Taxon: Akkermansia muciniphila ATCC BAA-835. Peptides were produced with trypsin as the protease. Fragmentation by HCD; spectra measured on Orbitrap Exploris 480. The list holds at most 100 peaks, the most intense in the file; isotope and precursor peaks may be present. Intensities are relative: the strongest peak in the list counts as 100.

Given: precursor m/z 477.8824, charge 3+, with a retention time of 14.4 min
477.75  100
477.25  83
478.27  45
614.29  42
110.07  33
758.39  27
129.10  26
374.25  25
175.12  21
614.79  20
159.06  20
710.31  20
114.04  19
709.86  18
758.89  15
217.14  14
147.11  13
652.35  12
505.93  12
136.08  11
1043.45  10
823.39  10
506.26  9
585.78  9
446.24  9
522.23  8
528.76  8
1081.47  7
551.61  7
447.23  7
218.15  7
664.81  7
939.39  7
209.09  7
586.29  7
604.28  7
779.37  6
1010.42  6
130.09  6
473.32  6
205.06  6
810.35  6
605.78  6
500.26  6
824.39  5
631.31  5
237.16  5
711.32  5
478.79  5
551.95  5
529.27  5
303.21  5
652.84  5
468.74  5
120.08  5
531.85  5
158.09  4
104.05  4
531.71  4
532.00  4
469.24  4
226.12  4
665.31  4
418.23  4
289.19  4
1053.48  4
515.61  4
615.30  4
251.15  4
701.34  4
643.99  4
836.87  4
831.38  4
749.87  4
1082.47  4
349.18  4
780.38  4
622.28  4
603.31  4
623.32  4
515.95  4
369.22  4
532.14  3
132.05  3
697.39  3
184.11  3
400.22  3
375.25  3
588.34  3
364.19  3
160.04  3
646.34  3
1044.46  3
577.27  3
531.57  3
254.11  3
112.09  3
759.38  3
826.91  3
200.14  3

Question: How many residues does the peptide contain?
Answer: The peptide is 13 residues long.

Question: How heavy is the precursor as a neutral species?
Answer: First m/z − 1.00728, then × 3: 1430.625 Da.

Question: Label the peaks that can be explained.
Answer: 147.11: y1; 218.15: y2; 289.19: y3; 418.23: y4; 447.23: y8++; 528.76: y9++; 585.78: y10++; 614.29: y11++; 664.81: y12++; 205.06: b2; 129.10: y1-H2O; 130.09: y1-NH3; 200.14: y2-H2O; 400.22: y4-H2O; 577.27: y10-NH3++; 605.78: y11-NH3++; 112.09: imm R-NH3; 120.08: imm F; 136.08: imm Y; 614.79: y11++ M+1; 615.30: y11++ M+2; 665.31: y12++ M+1

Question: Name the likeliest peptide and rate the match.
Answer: CTGNYGRFDEAAK (99%)
Apparently also in the isolation window: NKDTYIHPDNSRFPNDVAKR/5 at m/z 478.24, with 175.12: y1; 303.21: y2; 374.25: y3; 473.32: y4; 588.34: y5; 622.28: b5